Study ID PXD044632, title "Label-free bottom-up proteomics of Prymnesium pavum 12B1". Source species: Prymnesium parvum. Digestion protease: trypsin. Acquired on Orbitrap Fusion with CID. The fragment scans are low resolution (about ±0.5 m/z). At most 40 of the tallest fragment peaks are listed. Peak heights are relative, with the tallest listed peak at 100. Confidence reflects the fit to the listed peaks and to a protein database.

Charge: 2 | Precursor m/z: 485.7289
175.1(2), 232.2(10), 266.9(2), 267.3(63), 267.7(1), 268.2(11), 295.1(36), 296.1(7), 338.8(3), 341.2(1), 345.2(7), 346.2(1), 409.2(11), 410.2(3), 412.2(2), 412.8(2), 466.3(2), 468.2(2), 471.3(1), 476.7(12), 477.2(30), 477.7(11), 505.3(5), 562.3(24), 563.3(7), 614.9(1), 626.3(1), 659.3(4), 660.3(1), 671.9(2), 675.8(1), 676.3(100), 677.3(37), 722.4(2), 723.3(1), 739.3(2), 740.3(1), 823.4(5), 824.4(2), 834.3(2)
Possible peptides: {"FFNGC(cam)IGR": "99%"}
Mods: carbamidomethylation on C5; Calculated monoisotopic mass: 969.4491 Da; Mass error: -6.0 ppm; Share of listed intensity explained: 81%; Bond coverage: 7 of 7; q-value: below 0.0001; Stretches of unproven order: none
Fragment ions: 676.3 is y6, 267.3 is a2, 677.3 is y6+i, 295.1 is b2, 562.3 is y5, 476.7 is parent-18^2, 409.2 is b3, 232.2 is y2, 345.2 is y3, 563.3 is y5+i, 823.4 is y7, 505.3 is y4, 659.3 is y6-17, 338.8 is y6^2, 410.2 is b3+i, 412.2 is y7^2, 466.3 is b4, 722.4 is b6-17, 824.4 is y7+i, 175.1 is y1, 626.3 is b5, 660.3 is y6-17+i, 723.3 is b6-17+i